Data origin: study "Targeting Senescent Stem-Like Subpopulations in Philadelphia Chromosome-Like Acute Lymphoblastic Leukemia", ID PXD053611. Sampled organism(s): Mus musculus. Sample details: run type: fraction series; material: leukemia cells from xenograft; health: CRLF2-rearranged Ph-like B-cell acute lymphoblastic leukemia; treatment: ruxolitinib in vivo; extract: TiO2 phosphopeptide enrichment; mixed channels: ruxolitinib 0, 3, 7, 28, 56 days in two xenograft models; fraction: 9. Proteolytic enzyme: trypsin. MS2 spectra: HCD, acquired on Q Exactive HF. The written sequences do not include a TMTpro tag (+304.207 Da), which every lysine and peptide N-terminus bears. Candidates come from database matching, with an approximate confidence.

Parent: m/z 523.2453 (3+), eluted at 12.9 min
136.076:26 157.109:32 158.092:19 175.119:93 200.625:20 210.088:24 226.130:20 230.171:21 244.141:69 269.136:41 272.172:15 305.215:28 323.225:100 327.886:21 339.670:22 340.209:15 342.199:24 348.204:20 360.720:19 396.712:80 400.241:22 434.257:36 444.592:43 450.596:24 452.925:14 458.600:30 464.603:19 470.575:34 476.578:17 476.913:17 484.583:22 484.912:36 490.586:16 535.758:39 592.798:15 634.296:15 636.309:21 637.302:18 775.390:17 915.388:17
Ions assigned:
| m/z | ion |
|---|---|
| 175.119 | y1 |
| 434.257 | b1 |
| 396.712 | b4^2 |
| 535.758 | b6^2 |
| 157.109 | y1-18 |
| 158.092 | y1-17 |
| 244.141 | y2-98 |
| 400.241 | y3-98 |
| 200.625 | y3-98^2 |
| 339.670 | y5-98^2 |
| 775.390 | b4-17 |
| 490.586 | precursor-98^3 |
| 136.076 | immonium Y |
| 305.215 | cleaved tag |
Proposed peptide: ERSDYDRS(+79.97)R, high, 99%
Mods: phosphorylation on S8; Error: +1.8 ppm; Backbone bonds with an ion: 4 of 8; Taxon: Mus musculus; Order not shown by the fragments: R2-D4, Y5-D6, R7-S8